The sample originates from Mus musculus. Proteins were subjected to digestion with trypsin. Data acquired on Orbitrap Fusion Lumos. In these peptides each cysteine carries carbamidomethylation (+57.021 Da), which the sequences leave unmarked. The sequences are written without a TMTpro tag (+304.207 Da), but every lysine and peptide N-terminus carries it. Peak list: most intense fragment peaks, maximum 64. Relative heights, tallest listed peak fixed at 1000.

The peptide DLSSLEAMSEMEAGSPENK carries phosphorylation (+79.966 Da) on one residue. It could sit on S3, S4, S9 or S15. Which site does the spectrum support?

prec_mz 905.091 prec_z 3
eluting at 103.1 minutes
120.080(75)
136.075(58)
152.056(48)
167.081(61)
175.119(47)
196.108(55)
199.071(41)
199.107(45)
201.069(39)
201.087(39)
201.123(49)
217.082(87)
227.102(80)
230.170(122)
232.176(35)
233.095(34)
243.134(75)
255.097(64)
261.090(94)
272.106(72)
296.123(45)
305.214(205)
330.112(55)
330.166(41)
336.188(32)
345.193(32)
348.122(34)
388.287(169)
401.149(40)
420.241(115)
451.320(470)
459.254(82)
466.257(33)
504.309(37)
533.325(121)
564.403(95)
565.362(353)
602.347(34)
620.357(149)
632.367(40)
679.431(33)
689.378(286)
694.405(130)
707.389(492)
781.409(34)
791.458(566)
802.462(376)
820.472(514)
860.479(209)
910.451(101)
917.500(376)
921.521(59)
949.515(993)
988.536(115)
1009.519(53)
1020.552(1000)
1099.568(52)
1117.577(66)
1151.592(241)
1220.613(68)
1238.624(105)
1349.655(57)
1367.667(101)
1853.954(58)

Site assignment: S15 (DLSSLEAMSEMEAGS(+79.97)PENK). ion(s): b9 at 1238.624 and b10 at 1367.667 | fits: S15 | does not fit: S9. What is seen for b5 at 820.472, b6 at 949.515 and b7 at 1020.552 fits S15 and does not fit S4. Putting the modification on S15 matches b5 at 820.472, b6 at 949.515 and b7 at 1020.552; putting it on S3 does not.

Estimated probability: 99%
Interpreted peaks: 199.071 internal-SE-H2O, 199.107 internal-PE-CO, 201.087 internal-EA, 201.123 internal-LS, 217.082 internal-SE, 227.102 internal-PE, 233.095 internal-EM-CO, 243.134 internal-LE, 261.090 internal-EM, 305.214 tag ion, 330.112 internal-MSE-H2O, 330.166 internal-SLE, 348.122 internal-MSE, 420.241 b1, 451.320 y1, 459.254 y6-H3PO4^2, 533.325 b2, 565.362 y2, 602.347 b3-H2O, 620.357 b3, 689.378 b4-H2O, 694.405 y3, 707.389 b4, 791.458 y4, 802.462 b5-H2O, 820.472 b5, 860.479 y5-H3PO4, 917.500 y6-H3PO4, 921.521 a6, 949.515 b6, 988.536 y7-H3PO4, 1020.552 b7, 1117.577 y8-H3PO4, 1151.592 b8, 1220.613 b9-H2O, 1238.624 b9, 1349.655 b10-H2O, 1367.667 b10